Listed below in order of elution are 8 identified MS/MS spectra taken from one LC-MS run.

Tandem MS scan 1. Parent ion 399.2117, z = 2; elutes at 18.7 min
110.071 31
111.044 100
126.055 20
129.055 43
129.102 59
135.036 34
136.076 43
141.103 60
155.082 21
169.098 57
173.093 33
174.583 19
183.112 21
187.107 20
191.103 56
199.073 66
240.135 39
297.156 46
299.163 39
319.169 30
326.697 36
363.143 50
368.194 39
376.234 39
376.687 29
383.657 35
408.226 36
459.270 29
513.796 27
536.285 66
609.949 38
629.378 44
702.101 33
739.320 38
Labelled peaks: b6 536.285, a2 141.103, b2 169.098, y2 191.103, PAQ internal 297.156, APAQ internal 368.194, b3 240.135, b5 408.226, y2-H2O 173.093
Proposed peptide: APAPAQATA
How sure: 99%
Mods: none
Calculated monoisotopic mass: 796.4079 Da
Explained intensity: 31%
Protein match: Alpha/beta hydrolase domain-containing protein 17C (ABHD17C, Q6PCB6)
Observed mass: 796.409 Da

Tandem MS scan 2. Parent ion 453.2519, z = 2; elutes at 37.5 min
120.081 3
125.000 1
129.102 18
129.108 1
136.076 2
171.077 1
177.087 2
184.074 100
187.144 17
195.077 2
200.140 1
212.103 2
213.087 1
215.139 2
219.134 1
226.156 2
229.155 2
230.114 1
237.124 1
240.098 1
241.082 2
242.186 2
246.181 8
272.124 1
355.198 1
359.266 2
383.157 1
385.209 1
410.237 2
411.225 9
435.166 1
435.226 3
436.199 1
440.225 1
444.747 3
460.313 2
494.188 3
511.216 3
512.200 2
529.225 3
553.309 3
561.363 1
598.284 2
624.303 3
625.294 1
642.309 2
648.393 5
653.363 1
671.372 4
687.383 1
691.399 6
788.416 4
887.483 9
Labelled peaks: y2 246.181, y6 648.393, b7 788.416, b5-H2O 529.225, b2-NH3 241.082, b6-H2O 642.309, y4 460.313, y3 359.266, y2-NH3 229.155, y5 561.363, a2 230.114, b2-H2O 240.098
Proposed peptide: QESTTIKV
How sure: 90%
Mods: none
Calculated monoisotopic mass: 904.4866 Da
Explained intensity: 13%
Protein match: Rho GTPase-activating protein 18 (ARHGAP18, Q8N392)
Observed mass: 904.489 Da

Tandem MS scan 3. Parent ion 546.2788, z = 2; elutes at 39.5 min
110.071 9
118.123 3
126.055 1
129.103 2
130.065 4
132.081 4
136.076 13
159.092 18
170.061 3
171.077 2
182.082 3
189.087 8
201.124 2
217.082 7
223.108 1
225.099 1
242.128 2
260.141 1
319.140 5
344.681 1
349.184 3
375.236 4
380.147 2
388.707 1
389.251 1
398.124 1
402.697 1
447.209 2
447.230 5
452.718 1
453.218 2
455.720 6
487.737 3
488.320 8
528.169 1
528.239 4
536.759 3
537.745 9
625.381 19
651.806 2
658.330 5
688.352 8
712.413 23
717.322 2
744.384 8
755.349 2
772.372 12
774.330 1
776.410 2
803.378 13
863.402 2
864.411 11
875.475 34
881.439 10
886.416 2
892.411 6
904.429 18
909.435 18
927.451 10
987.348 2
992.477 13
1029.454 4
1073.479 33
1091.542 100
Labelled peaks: y7 875.475, y6 712.413, y5 625.381, imm. Y 136.076, imm. H 110.071, a2 189.087, y4 488.320, b2 217.082, y3 375.236, b8++ 487.737, b6 717.322, b3 380.147
Proposed peptide: SEYSHLTRV
How sure: 99%
Mods: none
Calculated monoisotopic mass: 1090.5407 Da
Explained intensity: 26%
Protein match: Atrial natriuretic peptide receptor 3 (NPR3, P17342)
Observed mass: 1090.543 Da

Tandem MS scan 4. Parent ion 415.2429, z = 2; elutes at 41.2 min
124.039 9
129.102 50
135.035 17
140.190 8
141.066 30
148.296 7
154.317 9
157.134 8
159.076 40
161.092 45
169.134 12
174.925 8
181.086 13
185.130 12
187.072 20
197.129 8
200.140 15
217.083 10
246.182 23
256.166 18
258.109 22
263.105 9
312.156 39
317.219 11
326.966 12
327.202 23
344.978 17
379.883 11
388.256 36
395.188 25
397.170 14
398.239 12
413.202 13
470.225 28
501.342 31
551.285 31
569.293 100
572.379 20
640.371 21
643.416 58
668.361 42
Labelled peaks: y7 643.416, a2 159.076, y4 388.256, y5 501.342, AALA internal 327.202, y2 246.182, b3 258.109, b2 187.072, y6 572.379, AAL internal 256.166, y3 317.219
Proposed peptide: GEAALAAKV
How sure: 99%
Mods: none
Calculated monoisotopic mass: 828.4705 Da
Explained intensity: 32%
Protein match: KN motif and ankyrin repeat domain-containing protein 2 (KANK2, Q63ZY3)
Observed mass: 828.471 Da

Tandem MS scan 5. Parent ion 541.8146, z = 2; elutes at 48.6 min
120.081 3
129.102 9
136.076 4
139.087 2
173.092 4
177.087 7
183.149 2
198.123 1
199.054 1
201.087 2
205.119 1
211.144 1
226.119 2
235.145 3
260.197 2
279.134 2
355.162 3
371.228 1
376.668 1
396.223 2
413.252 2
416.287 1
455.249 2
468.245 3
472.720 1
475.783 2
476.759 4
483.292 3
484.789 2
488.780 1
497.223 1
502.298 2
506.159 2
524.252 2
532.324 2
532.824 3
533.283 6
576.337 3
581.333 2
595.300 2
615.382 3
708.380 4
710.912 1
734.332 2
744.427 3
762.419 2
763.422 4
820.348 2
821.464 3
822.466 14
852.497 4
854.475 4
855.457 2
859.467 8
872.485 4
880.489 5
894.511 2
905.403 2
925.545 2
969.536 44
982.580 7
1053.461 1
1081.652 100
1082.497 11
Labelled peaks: y9 969.536, y8-H2O 854.475, y9-NH3++ 476.759, y8 872.485, y7 744.427, y6 615.382, PQE internal 355.162, b4 468.245, y8-NH3 855.457, b5 581.333, a2 183.149, y5 502.298, KANV internal 413.252, b8 894.511, EIK internal 371.228, b2 211.144, b9-NH3++ 488.780
Proposed peptide: LPQEIKANVA
How sure: 99%
Mods: none
Calculated monoisotopic mass: 1081.6132 Da
Explained intensity: 25%
Protein match: Large ribosomal subunit protein bL12m (MRPL12, P52815)
Observed mass: 1081.615 Da

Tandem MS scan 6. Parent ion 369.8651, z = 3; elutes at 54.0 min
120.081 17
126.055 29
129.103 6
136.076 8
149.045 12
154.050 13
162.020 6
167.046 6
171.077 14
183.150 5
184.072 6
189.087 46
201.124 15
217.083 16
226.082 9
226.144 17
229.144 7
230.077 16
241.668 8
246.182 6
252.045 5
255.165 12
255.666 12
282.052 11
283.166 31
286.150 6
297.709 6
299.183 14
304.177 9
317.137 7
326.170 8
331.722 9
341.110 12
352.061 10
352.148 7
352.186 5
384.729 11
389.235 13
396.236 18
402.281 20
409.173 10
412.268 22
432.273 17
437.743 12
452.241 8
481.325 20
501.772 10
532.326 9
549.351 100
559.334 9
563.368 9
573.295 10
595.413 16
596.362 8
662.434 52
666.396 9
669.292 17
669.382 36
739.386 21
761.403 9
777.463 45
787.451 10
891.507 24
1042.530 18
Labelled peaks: y4 549.351, y5 662.434, a2 189.087, y6 777.463, y7 891.507, y3 402.281, imm. F 120.081, FRK internal 432.273, b2 217.083, y6++ 389.235, y7-NH3++ 437.743, y8-H2O++ 501.772, y4-NH3 532.326, y5++ 331.722, y2 246.182
Proposed peptide: SENDIFRKV
How sure: 99%
Mods: none
Calculated monoisotopic mass: 1106.5720 Da
Explained intensity: 40%
Protein match: TPR and ankyrin repeat-containing protein 1 (TRANK1, O15050)
Observed mass: 1106.573 Da

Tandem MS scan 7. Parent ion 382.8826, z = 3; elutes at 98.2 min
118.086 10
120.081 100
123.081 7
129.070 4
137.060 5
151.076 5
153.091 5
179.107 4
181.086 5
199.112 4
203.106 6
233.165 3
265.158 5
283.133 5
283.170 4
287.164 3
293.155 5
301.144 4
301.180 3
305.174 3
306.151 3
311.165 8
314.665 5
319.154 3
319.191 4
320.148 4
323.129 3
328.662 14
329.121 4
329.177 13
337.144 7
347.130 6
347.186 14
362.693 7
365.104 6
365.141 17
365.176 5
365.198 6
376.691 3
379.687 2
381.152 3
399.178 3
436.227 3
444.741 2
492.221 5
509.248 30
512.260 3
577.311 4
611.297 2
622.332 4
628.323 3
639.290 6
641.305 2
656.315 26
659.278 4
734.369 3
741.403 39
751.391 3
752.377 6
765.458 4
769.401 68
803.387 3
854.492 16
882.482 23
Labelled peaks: imm. F 120.081, b6 769.401, a6 741.403, b4 509.248, b5 656.315, b7 882.482, a7 854.492, b5++ 328.662, y1 118.086, b5-NH3 639.290, b6-NH3 752.377, b4-NH3 492.221, y2 265.158, b5-NH3++ 320.148, a5 628.323, b6-H2O 751.391, b6-NH3++ 376.691, NHFL internal 512.260, ENH internal 381.152, NHF internal 399.178
Proposed peptide: KENHFLIFV
How sure: 99%
Mods: none
Calculated monoisotopic mass: 1145.6233 Da
Explained intensity: 63%
Protein match: Schlafen family member 5 (SLFN5, Q08AF3)
Observed mass: 1145.626 Da

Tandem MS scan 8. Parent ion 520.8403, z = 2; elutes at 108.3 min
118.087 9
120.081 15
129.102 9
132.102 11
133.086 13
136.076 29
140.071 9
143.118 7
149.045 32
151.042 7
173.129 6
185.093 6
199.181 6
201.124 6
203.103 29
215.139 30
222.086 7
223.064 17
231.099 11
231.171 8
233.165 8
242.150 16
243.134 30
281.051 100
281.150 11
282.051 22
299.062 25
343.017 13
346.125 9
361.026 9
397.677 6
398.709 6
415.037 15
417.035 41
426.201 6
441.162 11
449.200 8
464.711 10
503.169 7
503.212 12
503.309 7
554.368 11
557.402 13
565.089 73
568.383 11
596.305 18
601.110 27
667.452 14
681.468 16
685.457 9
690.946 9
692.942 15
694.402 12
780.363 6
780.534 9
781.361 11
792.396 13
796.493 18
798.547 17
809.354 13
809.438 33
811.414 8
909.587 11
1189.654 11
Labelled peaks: a2 215.139, b2 243.134, b7 796.493, y7 798.547, y5 557.402, y1 132.102, y6 685.457
Proposed peptide: LEIQLKALI
How sure: 90%
Mods: none
Calculated monoisotopic mass: 1039.6641 Da
Explained intensity: 13%
Protein match: Kinesin-like protein KIF20B (KIF20B, Q96Q89)
Observed mass: 1039.666 Da

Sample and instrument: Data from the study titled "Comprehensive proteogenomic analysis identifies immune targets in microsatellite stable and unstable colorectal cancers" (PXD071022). The sample originates from Homo sapiens. The sample: material: primary tumor tissue (large intestine); clinical group: mucinous adenocarcinoma; extract: HLA class I peptides (W6/32 immunoprecipitation). No digest: the peptides were measured without adding a protease. Run on Orbitrap Ascend.